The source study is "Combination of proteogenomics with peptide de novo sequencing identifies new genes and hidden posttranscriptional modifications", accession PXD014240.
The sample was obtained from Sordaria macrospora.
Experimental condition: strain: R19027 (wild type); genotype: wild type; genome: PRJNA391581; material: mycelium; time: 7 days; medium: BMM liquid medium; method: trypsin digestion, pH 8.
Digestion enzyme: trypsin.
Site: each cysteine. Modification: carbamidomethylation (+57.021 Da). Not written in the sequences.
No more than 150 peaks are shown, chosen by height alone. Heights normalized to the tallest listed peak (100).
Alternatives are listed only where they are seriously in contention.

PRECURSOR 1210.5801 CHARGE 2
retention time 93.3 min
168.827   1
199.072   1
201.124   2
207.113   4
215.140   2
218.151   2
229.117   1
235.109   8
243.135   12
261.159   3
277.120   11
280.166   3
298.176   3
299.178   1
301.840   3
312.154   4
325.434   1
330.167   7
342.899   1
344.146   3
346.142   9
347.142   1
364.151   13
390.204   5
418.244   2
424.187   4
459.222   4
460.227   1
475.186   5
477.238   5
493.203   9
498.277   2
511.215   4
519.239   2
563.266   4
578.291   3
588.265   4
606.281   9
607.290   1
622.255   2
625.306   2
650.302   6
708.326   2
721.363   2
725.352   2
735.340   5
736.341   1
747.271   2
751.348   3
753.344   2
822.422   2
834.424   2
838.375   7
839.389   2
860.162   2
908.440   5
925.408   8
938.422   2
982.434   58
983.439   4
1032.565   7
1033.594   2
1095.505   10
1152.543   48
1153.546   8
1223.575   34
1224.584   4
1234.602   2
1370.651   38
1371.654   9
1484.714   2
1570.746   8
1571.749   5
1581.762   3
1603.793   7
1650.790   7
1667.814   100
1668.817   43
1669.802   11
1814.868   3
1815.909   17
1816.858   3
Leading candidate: LESFEFPSLFAGIGSSTSSEEAK - 99%
Chemical formula: C108H162N24O39
Calculated monoisotopic mass: 2419.1431 Da
Protein: DUF8004 domain-containing protein (SMACR_00602, A0A8S8ZHC0)
Residues: 529-551
Measured neutral mass: 2419.146 Da
Order not fixed by the main ion series: L1-E2, S8-L9, S19-E21, A22-K23
Fragment assignments:
m/z 201.124: y2-NH3
m/z 207.113: int SF-CO
m/z 215.140: a2
m/z 218.151: y2
m/z 235.109: int SF
m/z 243.135: b2
m/z 261.159: int LF
m/z 277.120: int FE
m/z 280.166: int PSL-H2O
m/z 298.176: int PSL
m/z 299.178: int PSL isotope
m/z 312.154: b3-H2O
m/z 330.167: b3
m/z 346.142: int ESF-H2O
m/z 347.142: int ESF-H2O isotope
m/z 364.151: int ESF
m/z 424.187: int FEF
m/z 459.222: b4-H2O
m/z 460.227: b4-H2O isotope
m/z 477.238: b4
m/z 563.266: y5
m/z 588.265: b5-H2O
m/z 606.281: b5
m/z 607.290: b5 isotope
m/z 650.302: y6
m/z 725.352: a6
m/z 735.340: b6-H2O
m/z 736.341: b6-H2O isotope
m/z 751.348: y7
m/z 753.344: b6
m/z 834.424: y17++
m/z 838.375: y8
m/z 925.408: y9
m/z 982.434: y10
m/z 983.439: y10 isotope
m/z 1095.505: y11
m/z 1152.543: y12
m/z 1153.546: y12 isotope
m/z 1223.575: y13
m/z 1224.584: y13 isotope
m/z 1370.651: y14
m/z 1371.654: y14 isotope
m/z 1570.746: y16
m/z 1571.749: y16 isotope
m/z 1650.790: y17-NH3
m/z 1667.814: y17
m/z 1668.817: y17 isotope
m/z 1814.868: y18